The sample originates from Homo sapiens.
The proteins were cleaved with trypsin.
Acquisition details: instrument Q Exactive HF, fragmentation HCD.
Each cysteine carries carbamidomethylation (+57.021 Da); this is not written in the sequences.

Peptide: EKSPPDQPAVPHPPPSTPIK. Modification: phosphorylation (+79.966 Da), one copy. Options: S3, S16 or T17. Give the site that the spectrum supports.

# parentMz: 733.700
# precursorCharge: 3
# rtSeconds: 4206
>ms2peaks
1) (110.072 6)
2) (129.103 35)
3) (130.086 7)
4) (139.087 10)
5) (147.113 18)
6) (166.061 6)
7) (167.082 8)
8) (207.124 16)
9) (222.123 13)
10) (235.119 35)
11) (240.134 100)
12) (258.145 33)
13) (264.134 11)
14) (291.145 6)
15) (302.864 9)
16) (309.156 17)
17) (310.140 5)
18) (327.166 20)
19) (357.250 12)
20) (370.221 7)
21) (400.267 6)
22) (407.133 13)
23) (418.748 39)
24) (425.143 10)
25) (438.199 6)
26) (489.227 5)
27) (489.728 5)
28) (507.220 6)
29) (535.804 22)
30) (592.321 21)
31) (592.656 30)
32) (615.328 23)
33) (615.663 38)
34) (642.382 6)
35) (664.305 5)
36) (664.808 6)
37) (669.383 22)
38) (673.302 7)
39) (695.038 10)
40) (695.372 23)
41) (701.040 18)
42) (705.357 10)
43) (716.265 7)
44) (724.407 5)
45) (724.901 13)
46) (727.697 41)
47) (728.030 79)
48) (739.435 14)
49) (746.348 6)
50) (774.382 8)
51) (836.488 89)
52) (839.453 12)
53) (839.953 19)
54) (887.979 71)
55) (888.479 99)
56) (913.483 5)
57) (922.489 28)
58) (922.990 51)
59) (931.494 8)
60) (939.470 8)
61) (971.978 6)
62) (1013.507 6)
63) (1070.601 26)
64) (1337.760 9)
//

A fit to y8++ at 418.748, y8 at 836.488 and y17++ at 887.979 is obtained with S3 and not with S16. y8++ at 418.748, y8 at 836.488 and y17++ at 887.979: consistent with S3, not with T17. The modification is located at S3, i.e. EKS[Phospho]PPDQPAVPHPPPSTPIK.

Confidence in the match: firm
Fragment assignments: 110.072 [immonium H]; 129.103 [y1-H2O]; 130.086 [y1-NH3]; 147.113 [y1]; 207.124 [PH-CO internal]; 235.119 [PH internal]; 240.134 [b2-H2O]; 258.145 [b2]; 310.140 [PPD internal]; 327.166 [b3-H3PO4]; 357.250 [y3]; 370.221 [y7++]; 407.133 [b3-H2O]; 418.748 [y8++]; 425.143 [b3]; 438.199 [PPDQ internal]; 535.804 [y10++]; 592.321 [y17+++]; 592.656 [y17+++ M+1]; 642.382 [y6]; 669.383 [y13++]; 673.302 [b12-H2O++]; 701.040 [p-H3PO4+++]; 716.265 [b6-H2O]; 724.407 [y14-H2O++]; 724.901 [y14-NH3++]; 727.697 [p-H2O+++]; 728.030 [p-NH3+++]; 739.435 [y7]; 836.488 [y8]; 839.453 [y16++]; 839.953 [y16++ M+1]; 887.979 [y17++]; 888.479 [y17++ M+1]; 922.489 [y18-H3PO4++]; 922.990 [y18-H3PO4++ M+1]; 1070.601 [y10]; 1337.760 [y13]